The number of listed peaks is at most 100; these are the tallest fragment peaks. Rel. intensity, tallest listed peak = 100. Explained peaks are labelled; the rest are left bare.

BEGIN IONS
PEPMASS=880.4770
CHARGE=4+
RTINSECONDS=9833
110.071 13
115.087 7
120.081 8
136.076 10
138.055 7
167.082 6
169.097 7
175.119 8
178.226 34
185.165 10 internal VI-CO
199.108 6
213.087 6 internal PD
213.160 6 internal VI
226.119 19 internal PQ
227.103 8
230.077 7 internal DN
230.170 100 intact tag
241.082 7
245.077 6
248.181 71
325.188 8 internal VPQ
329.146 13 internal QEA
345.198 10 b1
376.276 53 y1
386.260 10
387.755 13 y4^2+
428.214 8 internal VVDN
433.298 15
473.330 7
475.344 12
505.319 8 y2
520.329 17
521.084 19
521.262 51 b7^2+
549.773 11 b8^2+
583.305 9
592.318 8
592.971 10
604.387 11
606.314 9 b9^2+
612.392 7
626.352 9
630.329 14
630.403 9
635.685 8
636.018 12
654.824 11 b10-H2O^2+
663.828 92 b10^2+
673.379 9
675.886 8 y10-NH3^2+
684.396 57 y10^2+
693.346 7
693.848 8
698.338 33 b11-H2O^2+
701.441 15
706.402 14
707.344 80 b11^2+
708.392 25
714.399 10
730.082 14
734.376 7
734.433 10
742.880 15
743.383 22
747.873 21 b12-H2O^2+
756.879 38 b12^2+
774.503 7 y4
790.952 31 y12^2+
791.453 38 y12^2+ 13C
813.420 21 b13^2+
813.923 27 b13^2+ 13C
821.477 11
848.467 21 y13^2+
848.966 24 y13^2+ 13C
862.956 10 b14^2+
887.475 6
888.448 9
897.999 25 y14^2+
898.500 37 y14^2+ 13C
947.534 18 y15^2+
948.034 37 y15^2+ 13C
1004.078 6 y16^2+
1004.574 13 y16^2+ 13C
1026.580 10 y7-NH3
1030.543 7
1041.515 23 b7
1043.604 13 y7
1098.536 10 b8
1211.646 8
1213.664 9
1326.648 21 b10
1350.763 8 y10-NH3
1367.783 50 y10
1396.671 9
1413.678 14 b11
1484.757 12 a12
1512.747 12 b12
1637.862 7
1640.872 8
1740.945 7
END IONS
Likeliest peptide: [+229.1629]-DRPQEADGIDSVIVVDNVPQVGPDRLEK[+229.1629]
Reliability: confident
Formula: C146[13C]8H254N40[15N]2O51; Calculated mass: 3517.8782 Da; Explained intensity: 66%; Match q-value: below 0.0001; Observed mass: 3517.879 Da; Order not fixed by the main ion series: R2-D7, N17-V18, P19-V21, G22-D24, R25-L26

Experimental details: Sample origin: Mus musculus. Sample details: strain: mouse embryonic fibroblasts; material: cells; medium: 25 mM glucose medium; extract: Fe-NTA phosphopeptide enrichment; mixed genotypes: IRE1 knockout and IRE1 knockout with IRE1-HA re-expression. Enzyme used for proteolysis: trypsin. Acquisition: HCD on Orbitrap Fusion Lumos.